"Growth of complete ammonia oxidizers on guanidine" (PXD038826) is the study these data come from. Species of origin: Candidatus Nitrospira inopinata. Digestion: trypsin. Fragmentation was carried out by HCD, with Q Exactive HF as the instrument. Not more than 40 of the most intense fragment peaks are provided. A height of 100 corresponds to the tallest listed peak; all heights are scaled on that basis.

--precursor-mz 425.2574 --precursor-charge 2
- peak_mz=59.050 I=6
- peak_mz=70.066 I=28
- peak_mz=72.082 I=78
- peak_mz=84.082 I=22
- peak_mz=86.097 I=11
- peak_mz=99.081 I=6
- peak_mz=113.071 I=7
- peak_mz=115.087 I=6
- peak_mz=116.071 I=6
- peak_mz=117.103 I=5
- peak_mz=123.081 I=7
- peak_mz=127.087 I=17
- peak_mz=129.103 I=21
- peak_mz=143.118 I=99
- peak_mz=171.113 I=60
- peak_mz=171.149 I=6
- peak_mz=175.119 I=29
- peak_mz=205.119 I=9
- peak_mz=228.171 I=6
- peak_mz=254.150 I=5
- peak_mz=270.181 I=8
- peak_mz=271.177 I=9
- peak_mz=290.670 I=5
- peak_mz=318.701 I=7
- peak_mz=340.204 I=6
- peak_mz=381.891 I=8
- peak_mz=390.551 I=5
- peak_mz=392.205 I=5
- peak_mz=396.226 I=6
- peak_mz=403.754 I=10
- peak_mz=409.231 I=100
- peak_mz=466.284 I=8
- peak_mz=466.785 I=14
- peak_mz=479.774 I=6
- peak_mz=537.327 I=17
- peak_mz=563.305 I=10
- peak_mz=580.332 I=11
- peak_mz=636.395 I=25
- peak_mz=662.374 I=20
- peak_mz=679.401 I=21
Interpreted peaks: 175.119: y1 +R, 409.231: y3 +PH, 580.332: y4 +K(carb), 290.670: y4^2+, 679.401: y5 +V, 340.204: y5^2+, 171.113: b2 +AV, 270.181: b3 +V, 392.205: y3-17, 563.305: y4-17, 662.374: y5-17, 143.118: a2, 271.177: VK(carb) internal, 70.066: imm P, 72.082: imm V
Sequences that fit:
#1 AVVK(carb)PHR - probable
Mods: carbamylation on K4 | Calculated monoisotopic mass: 848.4981 Da | Precursor mass error: +2.6 ppm | Matched intensity: 67% | Backbone bonds with an ion: 4 of 6 | Protein match: Ammonia monooxygenase, subunit B (amoB, A0A0S4KWM9) | Position in protein: 81-87 | Species: Candidatus Nitrospira